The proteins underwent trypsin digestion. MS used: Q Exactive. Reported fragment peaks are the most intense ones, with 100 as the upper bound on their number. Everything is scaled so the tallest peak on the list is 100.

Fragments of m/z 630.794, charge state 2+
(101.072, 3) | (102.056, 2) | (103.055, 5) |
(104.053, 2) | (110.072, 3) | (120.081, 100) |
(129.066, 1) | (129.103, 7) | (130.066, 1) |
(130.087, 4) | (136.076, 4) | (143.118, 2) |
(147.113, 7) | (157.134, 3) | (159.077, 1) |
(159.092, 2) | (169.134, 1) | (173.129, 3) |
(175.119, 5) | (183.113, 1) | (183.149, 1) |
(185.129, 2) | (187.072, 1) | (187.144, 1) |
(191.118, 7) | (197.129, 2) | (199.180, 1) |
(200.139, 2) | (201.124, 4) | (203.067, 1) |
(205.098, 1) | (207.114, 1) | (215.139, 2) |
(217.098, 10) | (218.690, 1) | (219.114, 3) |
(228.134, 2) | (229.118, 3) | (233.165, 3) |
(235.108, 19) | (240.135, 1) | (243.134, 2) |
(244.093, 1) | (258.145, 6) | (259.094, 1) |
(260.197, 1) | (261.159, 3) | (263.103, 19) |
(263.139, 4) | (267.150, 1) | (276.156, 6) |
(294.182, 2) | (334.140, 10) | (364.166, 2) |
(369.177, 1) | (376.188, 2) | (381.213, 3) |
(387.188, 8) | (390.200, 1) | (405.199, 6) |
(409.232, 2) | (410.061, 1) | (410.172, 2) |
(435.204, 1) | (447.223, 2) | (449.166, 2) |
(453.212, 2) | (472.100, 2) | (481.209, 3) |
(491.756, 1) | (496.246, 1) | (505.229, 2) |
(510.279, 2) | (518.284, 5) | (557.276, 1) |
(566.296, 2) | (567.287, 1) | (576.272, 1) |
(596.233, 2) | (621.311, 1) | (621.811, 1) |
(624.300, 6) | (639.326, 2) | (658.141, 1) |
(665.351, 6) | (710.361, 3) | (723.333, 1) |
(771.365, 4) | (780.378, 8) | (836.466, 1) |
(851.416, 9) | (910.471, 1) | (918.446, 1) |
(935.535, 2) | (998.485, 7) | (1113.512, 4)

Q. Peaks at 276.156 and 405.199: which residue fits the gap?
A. The residue matching the gap of 129.043 is glutamate (E), residue mass 129.043.

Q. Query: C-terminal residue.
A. Lysine [K].

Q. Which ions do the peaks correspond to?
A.
y1	147.113
y2	276.156
y3	405.199
y4	518.284
y5	665.351
y6	780.378
y7	851.416
y8	998.485
y9	1113.512
b2	263.103
b3	410.172
b4	481.209
b5	596.233
y1-H2O	129.103
y1-NH3	130.087
y2-H2O	258.145
y3-H2O	387.188
a2	235.108
a4	453.212
int(AD-CO)	159.077
int(AD)	187.072
int(FA-CO)	191.118
int(IE-CO)	215.139
int(FA)	219.114
int(FI-CO)	233.165
int(IE)	243.134
int(EE)	259.094
int(FI)	261.159
int(DFA)	334.140
int(DFI)	376.188
int(FIE)	390.200
int(ADFI)	447.223
int(DFAD)	449.166
int(DFIE)	505.229
imm(E)	102.056
imm(F)	120.081

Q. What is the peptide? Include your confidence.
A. FDFADFIEEK (confident)
Probably co-isolated: IKEHMTEIMQLLNLDLSDDSLAETPHR, charge 5, m/z 630.72; its peaks: y1 175.119, y3 409.232, y4 510.279, b5 639.326, y6 710.361, y8 910.471